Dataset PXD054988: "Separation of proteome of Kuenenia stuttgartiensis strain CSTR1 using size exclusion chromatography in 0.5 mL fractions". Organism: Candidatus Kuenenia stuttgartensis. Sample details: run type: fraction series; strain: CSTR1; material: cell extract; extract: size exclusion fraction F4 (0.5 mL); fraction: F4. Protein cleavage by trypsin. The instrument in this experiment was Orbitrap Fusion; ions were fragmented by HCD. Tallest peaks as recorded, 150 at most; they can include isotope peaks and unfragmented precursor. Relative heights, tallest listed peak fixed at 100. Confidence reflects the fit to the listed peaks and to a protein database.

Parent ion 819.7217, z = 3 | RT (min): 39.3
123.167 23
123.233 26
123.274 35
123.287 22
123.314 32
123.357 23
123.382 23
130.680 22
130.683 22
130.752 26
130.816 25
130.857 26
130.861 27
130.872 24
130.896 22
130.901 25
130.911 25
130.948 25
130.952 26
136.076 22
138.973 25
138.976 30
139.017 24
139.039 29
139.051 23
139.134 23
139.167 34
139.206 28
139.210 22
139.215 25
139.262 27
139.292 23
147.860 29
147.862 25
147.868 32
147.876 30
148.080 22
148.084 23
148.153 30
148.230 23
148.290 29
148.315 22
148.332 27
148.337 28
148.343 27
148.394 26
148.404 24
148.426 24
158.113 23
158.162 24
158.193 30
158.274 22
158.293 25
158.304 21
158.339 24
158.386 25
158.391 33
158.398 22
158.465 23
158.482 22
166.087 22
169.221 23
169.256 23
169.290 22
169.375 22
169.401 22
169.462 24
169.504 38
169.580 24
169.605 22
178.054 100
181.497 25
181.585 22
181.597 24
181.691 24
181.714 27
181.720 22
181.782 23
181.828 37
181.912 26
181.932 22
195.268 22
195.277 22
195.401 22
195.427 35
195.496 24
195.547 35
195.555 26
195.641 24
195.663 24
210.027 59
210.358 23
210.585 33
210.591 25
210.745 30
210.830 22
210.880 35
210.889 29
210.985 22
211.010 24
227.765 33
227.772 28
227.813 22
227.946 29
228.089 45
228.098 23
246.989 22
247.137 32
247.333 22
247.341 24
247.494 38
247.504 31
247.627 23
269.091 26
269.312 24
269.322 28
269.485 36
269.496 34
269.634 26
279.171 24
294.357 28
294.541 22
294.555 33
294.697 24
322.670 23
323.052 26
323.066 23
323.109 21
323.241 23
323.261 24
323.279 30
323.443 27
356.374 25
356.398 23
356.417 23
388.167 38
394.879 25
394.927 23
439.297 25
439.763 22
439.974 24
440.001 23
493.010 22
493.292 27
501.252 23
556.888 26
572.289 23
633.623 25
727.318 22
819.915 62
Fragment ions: no ion series assigned
Best match: not identified